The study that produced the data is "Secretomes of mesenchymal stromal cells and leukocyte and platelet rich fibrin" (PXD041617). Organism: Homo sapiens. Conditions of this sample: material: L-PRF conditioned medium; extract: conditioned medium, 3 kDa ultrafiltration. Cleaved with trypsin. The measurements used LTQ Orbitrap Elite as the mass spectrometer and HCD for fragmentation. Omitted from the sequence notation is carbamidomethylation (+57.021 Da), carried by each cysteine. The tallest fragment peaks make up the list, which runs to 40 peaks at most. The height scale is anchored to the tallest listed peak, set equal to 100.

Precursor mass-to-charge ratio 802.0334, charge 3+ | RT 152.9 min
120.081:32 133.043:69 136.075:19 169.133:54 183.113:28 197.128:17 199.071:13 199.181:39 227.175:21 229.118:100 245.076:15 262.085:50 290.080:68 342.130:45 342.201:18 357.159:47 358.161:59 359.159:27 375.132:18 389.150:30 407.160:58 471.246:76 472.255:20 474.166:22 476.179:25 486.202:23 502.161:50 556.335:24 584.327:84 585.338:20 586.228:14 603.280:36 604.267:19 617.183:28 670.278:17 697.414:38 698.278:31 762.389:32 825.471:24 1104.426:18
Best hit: ILDELLQTCVDPEDCPVCEV
How sure: strong
Next best: none
Mods: only the fixed ones
Monoisotopic mass: 2403.0644 Da
Backbone bonds with an ion: 9 of 19
Protein match: von Willebrand factor (VWF, P04275)
Protein positions: 1182-1201
Specificity: one end was not made by the enzyme
Order not fixed by the main ion series: T8-D11, P12-C15, P16-V17, C18-V20
Peak labels: imm C(cam) = 133.043; a2 = 199.181; b2 = 227.175; y2-H2O = 229.118; internal DPE = 342.130; b3 = 342.201; internal CPV = 357.159; internal LDE = 358.161; internal CVD = 375.132; y3-H2O = 389.150; y3 = 407.160; b4 = 471.246; internal TCVD = 476.179; internal PVCE = 486.202; internal PEDC = 502.161; a5 = 556.335; b5 = 584.327; y5 = 603.280; b6 = 697.414; internal PEDCPV = 698.278; b7 = 825.471; y9 = 1104.426